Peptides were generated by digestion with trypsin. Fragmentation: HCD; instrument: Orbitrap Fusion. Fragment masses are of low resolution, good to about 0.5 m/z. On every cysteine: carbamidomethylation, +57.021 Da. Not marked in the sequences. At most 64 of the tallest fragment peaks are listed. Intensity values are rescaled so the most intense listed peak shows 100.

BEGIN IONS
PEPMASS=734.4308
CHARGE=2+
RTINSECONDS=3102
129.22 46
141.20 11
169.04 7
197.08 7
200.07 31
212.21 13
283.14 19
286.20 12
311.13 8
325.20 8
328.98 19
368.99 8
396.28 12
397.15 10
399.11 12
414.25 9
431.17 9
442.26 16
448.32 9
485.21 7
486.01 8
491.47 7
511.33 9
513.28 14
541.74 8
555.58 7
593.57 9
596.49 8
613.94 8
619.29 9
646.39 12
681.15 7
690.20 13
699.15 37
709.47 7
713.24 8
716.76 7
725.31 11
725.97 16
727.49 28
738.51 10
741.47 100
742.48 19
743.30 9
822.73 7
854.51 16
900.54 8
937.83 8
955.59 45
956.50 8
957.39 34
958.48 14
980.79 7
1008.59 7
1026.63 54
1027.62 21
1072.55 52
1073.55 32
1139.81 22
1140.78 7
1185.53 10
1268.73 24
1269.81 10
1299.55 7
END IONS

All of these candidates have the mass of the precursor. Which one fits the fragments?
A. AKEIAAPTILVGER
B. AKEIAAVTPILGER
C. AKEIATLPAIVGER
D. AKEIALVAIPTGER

Answer: C
Counting the matched b and y ions gives 12 for A, 9 for B, 15 for C and 12 for D.

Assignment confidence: confident
Fragment assignments: b_2 at 200.07, y_2-H2O at 286.20, b_3-H2O at 311.13, a_4 at 414.25, b_4 at 442.26, b_9++ at 448.32, a_5 at 485.21, b_5 at 513.28, b_6-H2O at 596.49, y_13++ at 699.15, b_7-H2O at 709.47, parent-H2O++ at 725.31, b_7 at 727.49, y_7 at 741.47, y_7 M+1 at 742.48, y_8 at 854.51, y_9 at 955.59, y_9 M+1 at 956.50, y_10 at 1026.63, y_10 M+1 at 1027.62, y_11 at 1139.81, y_11 M+1 at 1140.78, y_12 at 1268.73, y_12 M+1 at 1269.81